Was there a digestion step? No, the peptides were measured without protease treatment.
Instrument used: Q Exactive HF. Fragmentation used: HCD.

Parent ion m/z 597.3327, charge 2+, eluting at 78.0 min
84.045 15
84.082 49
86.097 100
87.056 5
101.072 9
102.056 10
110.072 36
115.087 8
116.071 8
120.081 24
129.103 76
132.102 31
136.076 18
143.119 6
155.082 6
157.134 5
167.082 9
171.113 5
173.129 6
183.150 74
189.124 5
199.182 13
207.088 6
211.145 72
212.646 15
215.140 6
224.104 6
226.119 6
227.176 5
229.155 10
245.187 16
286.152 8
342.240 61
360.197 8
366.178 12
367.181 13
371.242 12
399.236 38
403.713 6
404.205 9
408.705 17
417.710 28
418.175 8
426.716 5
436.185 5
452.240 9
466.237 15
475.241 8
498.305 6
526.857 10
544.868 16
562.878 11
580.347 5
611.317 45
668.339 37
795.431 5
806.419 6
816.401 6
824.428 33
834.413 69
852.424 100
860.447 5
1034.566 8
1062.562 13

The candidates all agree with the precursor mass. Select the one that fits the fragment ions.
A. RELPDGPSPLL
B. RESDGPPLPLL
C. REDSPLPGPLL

RELPDGPSPLL, listed as A. b and y ions matched to peaks: 12 for A, 8 for B and 8 for C.

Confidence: secure
Peak labels: y(1) 132.102; y(2) 245.187; y(3) 342.240; y(8) 795.431; b(2) 286.152; b(3) 399.236; b(5) 611.317; b(6) 668.339; b(8) 852.424; b(8)^2 426.716; b(9)^2 475.241; b(10) 1062.562; y(2)-H2O 227.176; b(8)-H2O 834.413; b(8)-H2O^2 417.710; b(9)-H2O^2 466.237; a(3) 371.242; a(8) 824.428; a(10) 1034.566; int(GP) 155.082; int(LP-CO) 183.150; int(LP) 211.145; imm. E-H2O 84.045; imm. L/I 86.097; imm. E 102.056